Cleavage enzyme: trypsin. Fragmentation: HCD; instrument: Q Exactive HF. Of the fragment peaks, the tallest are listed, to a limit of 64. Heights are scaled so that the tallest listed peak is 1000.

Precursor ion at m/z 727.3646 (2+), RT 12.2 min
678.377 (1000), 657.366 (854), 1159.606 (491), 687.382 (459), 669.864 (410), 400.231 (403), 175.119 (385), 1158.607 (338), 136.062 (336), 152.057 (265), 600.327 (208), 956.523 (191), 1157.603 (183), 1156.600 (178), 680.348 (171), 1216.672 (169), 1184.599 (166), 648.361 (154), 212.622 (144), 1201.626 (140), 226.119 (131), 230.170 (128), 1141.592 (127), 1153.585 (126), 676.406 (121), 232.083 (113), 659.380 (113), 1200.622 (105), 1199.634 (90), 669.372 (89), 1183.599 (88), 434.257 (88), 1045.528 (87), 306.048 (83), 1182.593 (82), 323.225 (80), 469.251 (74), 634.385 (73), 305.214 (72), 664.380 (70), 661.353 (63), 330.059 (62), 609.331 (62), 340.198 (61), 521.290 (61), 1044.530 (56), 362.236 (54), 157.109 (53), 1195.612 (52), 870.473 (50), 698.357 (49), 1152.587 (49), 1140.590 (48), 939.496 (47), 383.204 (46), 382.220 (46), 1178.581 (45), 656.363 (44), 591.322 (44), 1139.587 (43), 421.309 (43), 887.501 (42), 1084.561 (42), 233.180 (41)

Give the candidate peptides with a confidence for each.
#1 (tmtpro)-GTGRPNS(ph)PQR | confident

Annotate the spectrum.
678.377 = parent-H3PO4(2+); 400.231 = y(3); 175.119 = y(1); 956.523 = b(7)-H3PO4; 680.348 = y(6)-H3PO4; 676.406 = b(4); 659.380 = b(4)-NH3; 469.251 = y(4)-H3PO4; 305.214 = whole tag; 362.236 = b(1); 157.109 = y(1)-H2O; 870.473 = b(6)-NH3; 383.204 = y(3)-NH3; 382.220 = y(3)-H2O; 591.322 = b(9)-H3PO4(2+); 887.501 = b(6)

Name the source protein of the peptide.
CD2 antigen cytoplasmic tail-binding protein 2 (Cd2bp2, Q9CWK3), residues 190 to 199.

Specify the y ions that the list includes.
y1 and y3.

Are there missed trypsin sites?
No.